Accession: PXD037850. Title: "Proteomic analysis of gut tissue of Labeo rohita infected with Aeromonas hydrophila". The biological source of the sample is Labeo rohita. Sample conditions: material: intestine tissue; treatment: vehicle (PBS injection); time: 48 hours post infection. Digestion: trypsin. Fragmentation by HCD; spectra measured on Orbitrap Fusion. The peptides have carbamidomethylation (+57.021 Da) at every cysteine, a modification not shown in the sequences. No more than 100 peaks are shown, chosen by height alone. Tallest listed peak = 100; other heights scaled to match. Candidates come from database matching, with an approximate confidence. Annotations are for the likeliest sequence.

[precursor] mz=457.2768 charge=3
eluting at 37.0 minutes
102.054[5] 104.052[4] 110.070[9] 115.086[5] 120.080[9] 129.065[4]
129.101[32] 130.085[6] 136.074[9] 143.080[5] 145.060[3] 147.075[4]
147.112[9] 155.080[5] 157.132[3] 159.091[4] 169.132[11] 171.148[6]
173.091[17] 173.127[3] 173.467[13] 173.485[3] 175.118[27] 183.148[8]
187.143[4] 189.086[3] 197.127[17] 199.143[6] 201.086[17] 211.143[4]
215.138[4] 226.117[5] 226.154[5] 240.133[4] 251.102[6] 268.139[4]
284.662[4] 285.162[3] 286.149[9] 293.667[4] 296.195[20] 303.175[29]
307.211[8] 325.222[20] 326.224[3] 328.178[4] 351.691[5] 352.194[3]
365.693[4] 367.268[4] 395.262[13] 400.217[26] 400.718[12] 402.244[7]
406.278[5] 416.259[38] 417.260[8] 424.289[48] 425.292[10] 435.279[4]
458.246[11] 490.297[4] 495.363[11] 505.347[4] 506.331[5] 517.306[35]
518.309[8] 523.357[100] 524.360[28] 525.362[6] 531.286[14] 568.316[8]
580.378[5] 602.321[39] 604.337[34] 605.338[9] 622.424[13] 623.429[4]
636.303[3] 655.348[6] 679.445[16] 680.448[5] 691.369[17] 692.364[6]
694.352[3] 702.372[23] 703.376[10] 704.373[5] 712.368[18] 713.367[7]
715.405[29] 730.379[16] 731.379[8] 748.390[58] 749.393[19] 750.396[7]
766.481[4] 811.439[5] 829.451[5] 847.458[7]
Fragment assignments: 175.12 y1, 303.18 y2, 416.26 y3, 517.31 y4, 604.34 y5, 691.37 y6, 748.39 y7, 847.46 y8, 226.15 b2, 325.22 b3, 424.29 b4, 523.36 b5, 622.42 b6, 679.45 b7, 766.48 b8, 286.15 y2-NH3, 293.67 y5-H2O²⁺, 730.38 y7-H2O, 365.69 y7-H2O²⁺, 829.45 y8-H2O, 307.21 b3-H2O, 406.28 b4-H2O, 505.35 b5-H2O, 506.33 b5-NH3, 495.36 a5, 145.06 internal-GS, 169.13 internal-PV-CO, 171.15 internal-VV-CO, 187.14 internal-TL-CO, 189.09 internal-ST, 197.13 internal-PV, 199.14 internal-VV, 215.14 internal-TL, 296.20 internal-PVV, 395.26 internal-PVVV, 326.22 b3 13C, 417.26 y3 13C, 425.29 b4 13C, 518.31 y4 13C, 524.36 b5 13C, 525.36 b5 13C2, 605.34 y5 13C, 623.43 b6 13C, 680.45 b7 13C, 731.38 y7-H2O 13C, 749.39 y7 13C, 750.40 y7 13C2
Best hit: KPVVVVGSSTLQR - very high
Chemical formula: C60H108N18O18
Mass error: -0.2 ppm
Bonds covered: 11 of 12
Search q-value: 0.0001
Observed mass: 1368.809 Da
Apparently also in the isolation window: AEIAELNR [z=2] - 201.09 b2, 402.24 y3, 531.29 y4, 602.32 y5, 715.41 y6